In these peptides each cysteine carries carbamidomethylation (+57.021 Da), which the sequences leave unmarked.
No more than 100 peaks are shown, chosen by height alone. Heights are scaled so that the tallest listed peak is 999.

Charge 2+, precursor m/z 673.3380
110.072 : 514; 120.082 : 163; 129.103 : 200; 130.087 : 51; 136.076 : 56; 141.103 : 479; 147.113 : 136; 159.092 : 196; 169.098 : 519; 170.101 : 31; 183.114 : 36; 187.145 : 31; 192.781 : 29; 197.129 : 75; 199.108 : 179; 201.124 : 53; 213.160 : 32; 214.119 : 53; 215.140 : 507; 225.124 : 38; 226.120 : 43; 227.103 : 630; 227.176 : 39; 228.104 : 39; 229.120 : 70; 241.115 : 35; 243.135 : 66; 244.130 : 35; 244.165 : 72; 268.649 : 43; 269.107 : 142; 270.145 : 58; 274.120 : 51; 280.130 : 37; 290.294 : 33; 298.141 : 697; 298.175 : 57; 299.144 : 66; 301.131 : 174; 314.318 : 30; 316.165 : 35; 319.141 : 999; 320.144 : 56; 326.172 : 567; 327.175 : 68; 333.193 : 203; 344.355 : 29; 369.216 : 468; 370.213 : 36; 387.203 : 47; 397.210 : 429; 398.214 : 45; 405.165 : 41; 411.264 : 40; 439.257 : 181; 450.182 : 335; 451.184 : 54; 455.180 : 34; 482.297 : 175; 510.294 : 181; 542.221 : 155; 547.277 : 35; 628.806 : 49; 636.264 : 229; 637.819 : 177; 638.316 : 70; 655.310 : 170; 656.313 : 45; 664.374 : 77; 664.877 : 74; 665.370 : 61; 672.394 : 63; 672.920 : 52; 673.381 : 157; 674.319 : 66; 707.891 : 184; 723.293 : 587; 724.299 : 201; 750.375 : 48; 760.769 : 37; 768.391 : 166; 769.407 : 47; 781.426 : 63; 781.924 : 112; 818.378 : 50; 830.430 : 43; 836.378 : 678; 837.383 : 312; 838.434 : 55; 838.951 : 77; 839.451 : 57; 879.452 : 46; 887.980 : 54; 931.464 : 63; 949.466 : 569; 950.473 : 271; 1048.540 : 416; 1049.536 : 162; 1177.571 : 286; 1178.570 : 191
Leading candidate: APEVILSWMHY, near certain, 99%
Modifications: none
Molecular formula: C64H92N14O16S
Mass error: +5.8 ppm
Share of listed intensity explained: 75%
Cleavages seen: 9 of 10
Protein's organism: Homo sapiens
Order taken from the database: H10-Y11
Ion assignments:
110.072  imm. H
136.076  imm. Y
141.103  a(2)
159.092  imm. W
169.098  b(2)
170.101  b(2)+i
183.114  int(LS-H2O)
199.108  int(PE-CO)
201.124  int(LS)
213.160  int(VI)
227.103  int(PE)
227.176  int(IL)
229.120  int(EV)
241.115  int(MH-CO)
269.107  int(MH)
270.145  a(3)
274.120  int(SW)
280.130  b(3)-H2O
298.141  b(3)
299.144  b(3)+i
301.131  y(2)-H2O
319.141  y(2)
320.144  y(2)+i
326.172  int(PEV)
327.175  int(PEV)+i
369.216  a(4)
387.203  int(LSW)
397.210  b(4)
398.214  b(4)+i
439.257  int(PEVI)
450.182  y(3)
451.184  y(3)+i
482.297  a(5)
510.294  b(5)
542.221  int(SWMH)
628.806  y(10)-H2O^2
636.264  y(4)
637.819  y(10)^2
638.316  y(10)^2+i
723.293  y(5)
724.299  y(5)+i
836.378  y(6)
837.383  y(6)+i
949.466  y(7)
950.473  y(7)+i
1048.540  y(8)
1049.536  y(8)+i
1177.571  y(9)
1178.570  y(9)+i

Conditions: Sample from Homo sapiens. Spectra were acquired by HCD fragmentation.